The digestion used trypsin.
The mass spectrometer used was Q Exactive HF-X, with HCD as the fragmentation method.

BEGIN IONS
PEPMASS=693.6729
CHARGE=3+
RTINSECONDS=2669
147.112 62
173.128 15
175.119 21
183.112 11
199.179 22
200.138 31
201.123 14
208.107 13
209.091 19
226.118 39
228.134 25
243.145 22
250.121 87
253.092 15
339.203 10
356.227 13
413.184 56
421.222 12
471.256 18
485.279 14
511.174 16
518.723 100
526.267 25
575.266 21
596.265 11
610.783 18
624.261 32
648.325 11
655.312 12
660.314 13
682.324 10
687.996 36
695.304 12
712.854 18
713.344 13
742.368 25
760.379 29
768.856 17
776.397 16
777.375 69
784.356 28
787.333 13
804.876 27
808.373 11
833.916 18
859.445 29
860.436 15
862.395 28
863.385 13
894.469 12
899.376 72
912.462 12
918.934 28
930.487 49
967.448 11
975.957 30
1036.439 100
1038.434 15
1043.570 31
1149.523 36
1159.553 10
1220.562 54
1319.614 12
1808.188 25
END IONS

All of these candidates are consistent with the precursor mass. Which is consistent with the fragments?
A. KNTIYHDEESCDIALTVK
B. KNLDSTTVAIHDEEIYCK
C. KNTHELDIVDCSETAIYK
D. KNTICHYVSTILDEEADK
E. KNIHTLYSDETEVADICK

Option: B; peptide: KNLDSTTVAIHDEEIYCK. b and y ions matched in the spectrum: 4 for A, 30 for B, 4 for C, 5 for D and 8 for E.

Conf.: 99%
Identified fragments: y1 = 147.112 | internal TV-CO = 173.128 | internal TV-H2O = 183.112 | internal NL-CO = 200.138 | internal TV = 201.123 | b2-NH3 = 226.118 | internal NL = 228.134 | b2 = 243.145 | y2 = 250.121 | internal HD = 253.092 | b3-NH3 = 339.203 | b3 = 356.227 | y3 = 413.184 | b8-H2O++ = 421.222 | b4 = 471.256 | internal HDEE = 511.174 | y8++ = 518.723 | y4 = 526.267 | y9++ = 575.266 | y10++ = 610.783 | b12++ = 648.325 | y5 = 655.312 | y11++ = 660.314 | precursor-NH3+++ = 687.996 | b13++ = 712.854 | b7-H2O = 742.368 | b7 = 760.379 | b14-NH3++ = 768.856 | b14++ = 777.375 | y6 = 784.356 | y14++ = 804.876 | b15++ = 833.916 | b8 = 859.445 | y15++ = 862.395 | y7 = 899.376 | y16++ = 918.934 | b9 = 930.487 | y17-NH3++ = 967.448 | y17++ = 975.957 | y8 = 1036.439 | b10 = 1043.570 | y9 = 1149.523 | y10 = 1220.562 | y11 = 1319.614